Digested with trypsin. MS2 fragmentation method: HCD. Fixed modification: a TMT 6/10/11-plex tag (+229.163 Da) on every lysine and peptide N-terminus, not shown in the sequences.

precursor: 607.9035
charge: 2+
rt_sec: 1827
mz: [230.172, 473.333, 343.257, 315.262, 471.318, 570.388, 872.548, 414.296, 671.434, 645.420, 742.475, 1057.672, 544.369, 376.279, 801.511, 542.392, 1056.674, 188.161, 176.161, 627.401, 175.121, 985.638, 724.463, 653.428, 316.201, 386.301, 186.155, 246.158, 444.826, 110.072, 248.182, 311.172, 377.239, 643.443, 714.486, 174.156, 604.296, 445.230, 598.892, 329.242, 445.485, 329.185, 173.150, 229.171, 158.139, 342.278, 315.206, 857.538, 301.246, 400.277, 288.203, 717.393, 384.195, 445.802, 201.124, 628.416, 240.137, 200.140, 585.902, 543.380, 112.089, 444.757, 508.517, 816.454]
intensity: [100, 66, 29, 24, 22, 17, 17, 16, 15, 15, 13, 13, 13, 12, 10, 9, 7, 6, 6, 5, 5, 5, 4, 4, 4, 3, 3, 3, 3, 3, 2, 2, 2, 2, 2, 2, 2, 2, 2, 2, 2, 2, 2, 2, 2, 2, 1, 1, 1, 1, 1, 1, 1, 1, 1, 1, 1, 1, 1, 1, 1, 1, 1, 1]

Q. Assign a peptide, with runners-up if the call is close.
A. IAGVTAPK [0.99]

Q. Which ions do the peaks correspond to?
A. 201.124 [internal VT], 230.172 [cleaved tag], 315.262 [a1], 329.185 [internal AGVT], 343.257 [b1], 376.279 [y1], 386.301 [a2], 414.296 [b2], 471.318 [b3], 473.333 [y2], 542.392 [a4], 544.369 [y3], 570.388 [b4], 598.892 [parent-H2O++], 643.443 [a5], 645.420 [y4], 653.428 [b5-H2O], 671.434 [b5], 724.463 [b6-H2O], 742.475 [b6], 801.511 [y6], 872.548 [y7]